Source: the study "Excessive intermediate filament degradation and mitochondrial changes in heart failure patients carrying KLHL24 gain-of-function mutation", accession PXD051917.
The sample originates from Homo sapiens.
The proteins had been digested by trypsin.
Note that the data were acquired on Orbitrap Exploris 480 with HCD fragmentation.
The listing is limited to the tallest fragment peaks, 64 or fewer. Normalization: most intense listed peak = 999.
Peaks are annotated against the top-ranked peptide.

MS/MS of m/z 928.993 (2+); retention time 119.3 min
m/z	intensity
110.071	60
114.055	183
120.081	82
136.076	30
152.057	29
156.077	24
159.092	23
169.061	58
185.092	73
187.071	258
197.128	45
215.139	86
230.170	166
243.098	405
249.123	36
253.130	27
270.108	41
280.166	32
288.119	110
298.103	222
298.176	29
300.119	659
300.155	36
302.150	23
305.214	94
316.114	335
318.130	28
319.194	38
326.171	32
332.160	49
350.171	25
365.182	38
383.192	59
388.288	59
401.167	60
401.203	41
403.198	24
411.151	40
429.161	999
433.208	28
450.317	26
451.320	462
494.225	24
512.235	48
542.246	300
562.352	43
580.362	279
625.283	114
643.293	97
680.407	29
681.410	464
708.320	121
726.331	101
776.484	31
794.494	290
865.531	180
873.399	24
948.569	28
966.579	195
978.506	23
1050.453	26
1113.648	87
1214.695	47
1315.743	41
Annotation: 114.055 = b1; 120.081 = immonium F; 169.061 = internal EG-H2O; 187.071 = internal EG; 197.128 = internal IT-H2O; 215.139 = internal IT; 243.098 = b2; 249.123 = internal TF; 298.103 = internal EGE-H2O; 300.119 = b3; 300.155 = internal GEI; 305.214 = whole tag; 316.114 = internal EGE; 332.160 = internal TTF-H2O; 350.171 = internal TTF; 401.167 = a4; 401.203 = internal GEIT; 411.151 = b4-H2O; 429.161 = b4; 451.320 = y1; 542.246 = b5; 562.352 = y2-H2O; 580.362 = y2; 625.283 = b6-H2O; 643.293 = b6; 681.410 = y3; 726.331 = b7-H2O; 776.484 = y4-H2O; 794.494 = y4; 865.531 = y5; 873.399 = b8-H2O; 948.569 = y6-H2O; 966.579 = y6; 1113.648 = y7; 1214.695 = y8; 1315.743 = y9
Leading candidate: [+42.0106]-AEGEITTFTALTEK[+304.2071] (prob. 99%)
Calculated monoisotopic mass: 1855.9740 Da | Protein: Fibroblast growth factor 1 (FGF1, P05230) | Position in protein: 2-15 | Taxon: Homo sapiens | Stretches of unproven order: none